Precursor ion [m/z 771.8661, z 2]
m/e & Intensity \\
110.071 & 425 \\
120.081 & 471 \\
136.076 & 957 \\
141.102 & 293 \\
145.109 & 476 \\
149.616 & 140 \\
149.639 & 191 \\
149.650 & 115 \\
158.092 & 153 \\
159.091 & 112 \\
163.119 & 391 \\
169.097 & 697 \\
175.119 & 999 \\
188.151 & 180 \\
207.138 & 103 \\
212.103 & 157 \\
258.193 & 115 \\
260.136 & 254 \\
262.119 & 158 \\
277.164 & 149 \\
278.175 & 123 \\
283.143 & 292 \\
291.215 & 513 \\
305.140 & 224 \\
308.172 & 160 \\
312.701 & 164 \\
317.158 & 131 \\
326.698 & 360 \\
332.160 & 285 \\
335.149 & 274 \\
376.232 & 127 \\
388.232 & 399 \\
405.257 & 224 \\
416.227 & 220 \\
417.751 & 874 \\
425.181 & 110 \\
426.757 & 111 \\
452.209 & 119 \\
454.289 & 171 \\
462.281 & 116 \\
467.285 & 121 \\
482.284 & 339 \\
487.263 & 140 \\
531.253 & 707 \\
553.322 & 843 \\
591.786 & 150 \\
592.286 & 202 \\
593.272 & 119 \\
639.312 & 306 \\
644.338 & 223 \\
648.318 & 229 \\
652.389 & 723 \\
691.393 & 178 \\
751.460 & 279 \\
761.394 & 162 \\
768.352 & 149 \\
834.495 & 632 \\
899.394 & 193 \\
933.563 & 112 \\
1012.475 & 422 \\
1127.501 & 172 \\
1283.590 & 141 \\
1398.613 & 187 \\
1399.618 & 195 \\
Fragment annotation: 175.119 [y1]; 136.076 [imm. Y]; 531.253 [b4]; 145.109 [whole tag]; 1012.475 [y8]; 388.232 [a3]; 639.312 [y5]; 260.136 [b1]; 644.338 [b5]; 416.227 [b3]; 899.394 [y7]; 1127.501 [y9]; 158.092 [y1-NH3]; 768.352 [y6]; 1283.590 [y11]; 317.158 [b2]
Peptide candidates:
1) [iTRAQ4plex]-DGVDLMESYVDR, 0.99
PTMs: an iTRAQ 4-plex tag on the N-terminus; Theoretical neutral mass: 1541.7154 Da; Share of listed intensity explained: 32%; Observed mass: 1541.718 Da; Order not fixed by the main ion series: S8-D11

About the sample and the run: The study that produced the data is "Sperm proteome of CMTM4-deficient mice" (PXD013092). This sample is of Mus musculus origin. Sample conditions: material: sperm; itraq mix: Cmtm4 knockout and wild type. Protease used: trypsin. MS used: Q Exactive.